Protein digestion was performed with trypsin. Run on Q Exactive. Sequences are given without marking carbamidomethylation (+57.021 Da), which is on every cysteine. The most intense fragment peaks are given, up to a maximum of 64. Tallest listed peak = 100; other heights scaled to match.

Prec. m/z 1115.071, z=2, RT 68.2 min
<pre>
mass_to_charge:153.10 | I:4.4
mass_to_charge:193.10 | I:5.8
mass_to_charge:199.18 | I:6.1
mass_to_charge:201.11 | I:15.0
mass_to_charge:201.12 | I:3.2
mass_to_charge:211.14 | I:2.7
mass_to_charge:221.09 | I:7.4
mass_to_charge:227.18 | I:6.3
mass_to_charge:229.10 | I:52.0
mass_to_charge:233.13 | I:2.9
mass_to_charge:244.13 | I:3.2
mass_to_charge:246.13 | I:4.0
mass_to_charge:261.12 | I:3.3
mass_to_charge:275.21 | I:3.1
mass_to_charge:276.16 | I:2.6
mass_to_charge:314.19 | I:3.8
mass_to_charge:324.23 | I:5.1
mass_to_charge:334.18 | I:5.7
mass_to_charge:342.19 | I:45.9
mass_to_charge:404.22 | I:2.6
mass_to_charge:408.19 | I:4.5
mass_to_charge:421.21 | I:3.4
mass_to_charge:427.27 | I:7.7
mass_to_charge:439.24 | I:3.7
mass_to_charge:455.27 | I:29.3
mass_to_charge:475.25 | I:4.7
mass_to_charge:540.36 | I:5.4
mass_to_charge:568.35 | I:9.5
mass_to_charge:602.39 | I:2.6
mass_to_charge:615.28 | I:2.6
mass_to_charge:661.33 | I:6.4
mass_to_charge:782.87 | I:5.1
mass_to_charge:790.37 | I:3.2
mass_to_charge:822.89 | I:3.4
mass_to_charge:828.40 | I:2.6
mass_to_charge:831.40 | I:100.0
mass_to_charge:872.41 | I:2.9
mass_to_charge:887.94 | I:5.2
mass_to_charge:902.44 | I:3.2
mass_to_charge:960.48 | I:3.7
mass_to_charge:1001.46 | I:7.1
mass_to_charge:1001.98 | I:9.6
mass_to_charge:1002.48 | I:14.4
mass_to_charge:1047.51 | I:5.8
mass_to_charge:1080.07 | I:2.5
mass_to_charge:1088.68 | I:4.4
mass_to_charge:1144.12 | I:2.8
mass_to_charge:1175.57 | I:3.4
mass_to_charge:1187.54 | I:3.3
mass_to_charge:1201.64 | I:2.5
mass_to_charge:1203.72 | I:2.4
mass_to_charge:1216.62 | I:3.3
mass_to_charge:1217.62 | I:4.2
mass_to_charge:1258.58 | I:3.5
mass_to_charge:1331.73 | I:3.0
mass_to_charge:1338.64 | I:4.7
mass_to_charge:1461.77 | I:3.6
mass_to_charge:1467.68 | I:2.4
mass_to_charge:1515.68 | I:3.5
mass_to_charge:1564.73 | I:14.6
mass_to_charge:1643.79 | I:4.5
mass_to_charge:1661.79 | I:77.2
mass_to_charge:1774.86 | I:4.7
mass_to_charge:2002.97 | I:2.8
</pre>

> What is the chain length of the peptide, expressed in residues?
19 residues.

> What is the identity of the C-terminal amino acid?
Lysine (K)

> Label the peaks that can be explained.
276.16 -> y2 +EK | 404.22 -> y3 +Q | 475.25 -> y4 +A | 661.33 -> y5 +W | 790.37 -> y6 +E | 960.48 -> y8 +GL | 1047.51 -> y9 +S | 1175.57 -> y10 +Q | 1338.64 -> y11 +Y | 1467.68 -> y12 +E | 1564.73 -> y13 +P | 782.87 -> y13(2+) | 1661.79 -> y14 +P | 831.40 -> y14(2+) | 1774.86 -> y15 +L | 887.94 -> y15(2+) | 2002.97 -> y17 +PM | 1001.98 -> y17(2+) | 227.18 -> b2 +LI | 324.23 -> b3 +P | 455.27 -> b4 +M | 568.35 -> b5 +L | 822.89 -> y14-NH3(2+) | 199.18 -> a2 | 427.27 -> a4 | 540.36 -> a5 | 201.11 -> int. PM-CO | 211.14 -> int. IP | 229.10 -> int. PM | 342.19 -> int. IPM | 439.24 -> int. PMLP | 615.28 -> int. PPEYQ | 1002.48 -> y17(2+) M+1

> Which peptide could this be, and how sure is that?
- LIPMLPPEYQSGLEWAQEK | confident

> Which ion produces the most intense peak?
The m/z 831.40 peak is y14(2+), meaning the last 14 residues (PPEYQSGLEWAQEK), charge 2+.